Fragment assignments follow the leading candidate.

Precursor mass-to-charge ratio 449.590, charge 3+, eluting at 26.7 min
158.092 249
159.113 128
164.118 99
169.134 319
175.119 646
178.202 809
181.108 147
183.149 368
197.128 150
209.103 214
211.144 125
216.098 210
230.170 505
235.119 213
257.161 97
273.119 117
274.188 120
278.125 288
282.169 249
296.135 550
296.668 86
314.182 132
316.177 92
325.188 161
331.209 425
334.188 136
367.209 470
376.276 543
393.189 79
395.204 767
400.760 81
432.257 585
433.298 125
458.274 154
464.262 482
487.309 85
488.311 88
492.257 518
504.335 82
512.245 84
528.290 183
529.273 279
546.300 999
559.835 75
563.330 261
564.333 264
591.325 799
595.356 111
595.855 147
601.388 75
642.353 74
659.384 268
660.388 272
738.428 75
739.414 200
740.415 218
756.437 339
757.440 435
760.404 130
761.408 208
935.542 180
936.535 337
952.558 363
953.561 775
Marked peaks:
158.092 → y1-NH3
159.113 → a2
169.134 → int(PV-CO)
175.119 → y1
181.108 → int(AH-CO)
183.149 → int(PL-CO)
197.128 → int(PV)
209.103 → int(AH)
211.144 → int(PL)
216.098 → int(NT)
235.119 → int(HP)
257.161 → y2-NH3
273.119 → int(NTG)
274.188 → y2
278.125 → int(SAH-H2O)
296.135 → int(SAH)
314.182 → y3-NH3
325.188 → int(PLN)
331.209 → y3
334.188 → int(HPV)
367.209 → a4
393.189 → int(SAHP)
395.204 → b4
432.257 → y4
464.262 → a5
492.257 → b5
528.290 → y5-H2O
529.273 → y5-NH3
546.300 → y5
563.330 → a6
591.325 → b6
642.353 → y6-NH3
659.384 → y6
738.428 → y7-H2O
739.414 → y7-NH3
756.437 → y7
952.558 → y9
First choice: VSAHPVPLNTGVR
Conf.: secure, 99%
Modifications: none | Formula: C59H99N19O17 | Calculated monoisotopic mass: 1345.7466 Da | Backbone bonds with an ion: 9 of 12 | Organism: Mus musculus | Stretches of unproven order: V1-H4

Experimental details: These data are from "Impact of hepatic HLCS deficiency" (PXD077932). Sample origin: Mus musculus. Sample details: run type: fraction series; material: liver; genotype: Hlcs floxed; time: 24 h fasted; tmt mix: eGFP-injected control and iCre-injected Hlcs liver knockout; fraction: 5. For digestion, trypsin was used. Run on Orbitrap Fusion Lumos, fragmented with HCD.